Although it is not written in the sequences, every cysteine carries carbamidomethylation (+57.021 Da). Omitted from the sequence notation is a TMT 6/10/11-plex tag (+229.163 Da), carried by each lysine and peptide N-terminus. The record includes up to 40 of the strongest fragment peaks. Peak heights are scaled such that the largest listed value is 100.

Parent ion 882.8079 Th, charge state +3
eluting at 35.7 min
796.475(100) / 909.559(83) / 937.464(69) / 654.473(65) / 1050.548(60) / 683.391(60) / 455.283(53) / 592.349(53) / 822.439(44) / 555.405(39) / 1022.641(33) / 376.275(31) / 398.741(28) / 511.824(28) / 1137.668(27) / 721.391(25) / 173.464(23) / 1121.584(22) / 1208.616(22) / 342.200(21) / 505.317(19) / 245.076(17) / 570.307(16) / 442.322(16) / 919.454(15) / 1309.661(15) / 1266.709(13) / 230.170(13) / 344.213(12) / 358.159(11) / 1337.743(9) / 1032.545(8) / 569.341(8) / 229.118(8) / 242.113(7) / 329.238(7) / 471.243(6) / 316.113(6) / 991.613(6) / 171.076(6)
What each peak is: 229.118 is int LD; 230.170 is whole tag; 245.076 is int DE; 316.113 is int DEA; 342.200 is int LLD; 344.213 is b1+; 358.159 is int LDE; 376.275 is y1+; 455.283 is int LLLD; 471.243 is int LLDE; 505.317 is y2+; 570.307 is b3+; 592.349 is y3+; 683.391 is b4+; 721.391 is y4+; 796.475 is b5+; 822.439 is y5+; 909.559 is b6+; 919.454 is y6-H2O+; 937.464 is y6+; 1022.641 is b7+; 1032.545 is y7-H2O+; 1050.548 is y7+; 1121.584 is y8+; 1137.668 is b8+; 1208.616 is y9+; 1266.709 is b9+; 1309.661 is y10+; 1337.743 is b10+
Hits: {"NPEILLLDEATSALDTESEK": "99%"}
Calculated mass: 2645.4053 Da | Error: -1.3 ppm | Share of listed intensity explained: 79% | Bonds covered: 18 of 19 | Taxon: Chaetomium thermophilum | Neutral mass: 2645.402 Da | Residues whose order the peaks leave open: P2-E3

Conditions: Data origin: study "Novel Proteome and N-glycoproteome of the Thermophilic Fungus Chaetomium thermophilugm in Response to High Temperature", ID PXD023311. The biological source of the sample is Thermochaetoides thermophila. Sample details: strain: CGMCC 3.17990; material: mycelium; medium: CCM medium; time: 3 days growth; temperature: 30, 50 and 55 °C mixed in one TMT set; fraction: 5. Digestion: trypsin. Precursors were fragmented using HCD; instrument: Q Exactive Plus.